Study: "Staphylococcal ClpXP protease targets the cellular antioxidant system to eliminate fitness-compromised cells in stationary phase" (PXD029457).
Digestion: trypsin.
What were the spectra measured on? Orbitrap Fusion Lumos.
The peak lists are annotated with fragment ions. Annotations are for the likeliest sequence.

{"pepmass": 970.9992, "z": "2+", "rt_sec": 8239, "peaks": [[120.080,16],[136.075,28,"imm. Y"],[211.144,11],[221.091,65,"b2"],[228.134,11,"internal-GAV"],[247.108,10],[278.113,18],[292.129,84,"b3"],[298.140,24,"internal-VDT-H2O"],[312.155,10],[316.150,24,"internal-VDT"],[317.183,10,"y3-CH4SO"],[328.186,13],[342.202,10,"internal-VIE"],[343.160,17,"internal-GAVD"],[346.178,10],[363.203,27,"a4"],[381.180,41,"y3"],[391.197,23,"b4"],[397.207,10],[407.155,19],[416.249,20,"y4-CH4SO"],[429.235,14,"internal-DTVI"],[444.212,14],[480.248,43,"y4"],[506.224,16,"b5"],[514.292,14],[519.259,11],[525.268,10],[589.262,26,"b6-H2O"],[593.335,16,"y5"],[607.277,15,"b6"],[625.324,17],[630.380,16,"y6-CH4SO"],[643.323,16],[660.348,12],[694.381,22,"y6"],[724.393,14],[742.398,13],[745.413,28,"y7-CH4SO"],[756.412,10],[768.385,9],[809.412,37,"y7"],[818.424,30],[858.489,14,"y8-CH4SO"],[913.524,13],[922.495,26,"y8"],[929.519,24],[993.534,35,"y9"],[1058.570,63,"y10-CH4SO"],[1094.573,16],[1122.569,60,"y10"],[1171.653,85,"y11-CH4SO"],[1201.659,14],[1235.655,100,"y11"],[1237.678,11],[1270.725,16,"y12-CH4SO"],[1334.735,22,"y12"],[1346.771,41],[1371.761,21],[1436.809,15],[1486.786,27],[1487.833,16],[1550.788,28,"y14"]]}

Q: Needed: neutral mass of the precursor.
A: By the relation M = (m/z − 1.00728) × 2, M is 1939.984 Da.

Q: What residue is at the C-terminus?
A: K, lysine.

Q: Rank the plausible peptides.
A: YGAVDTVIEAIDTIVM(ox)SK
Posterior probability: 99%

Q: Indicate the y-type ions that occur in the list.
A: y3, y4, y5, y6, y7, y8, y9, y10, y11, y12 and y14.

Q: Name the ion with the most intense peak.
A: m/z 1235.655 = y11; the last 11 residues (IEAIDTIVMSK), charge 1+.

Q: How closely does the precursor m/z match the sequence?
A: The theoretical value, m/z 970.9979, yields a relative error of +1.3 ppm.

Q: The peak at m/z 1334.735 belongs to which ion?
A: m/z 1334.735 is due to y12, that is, the last 12 residues (VIEAIDTIVMSK), charge 1+.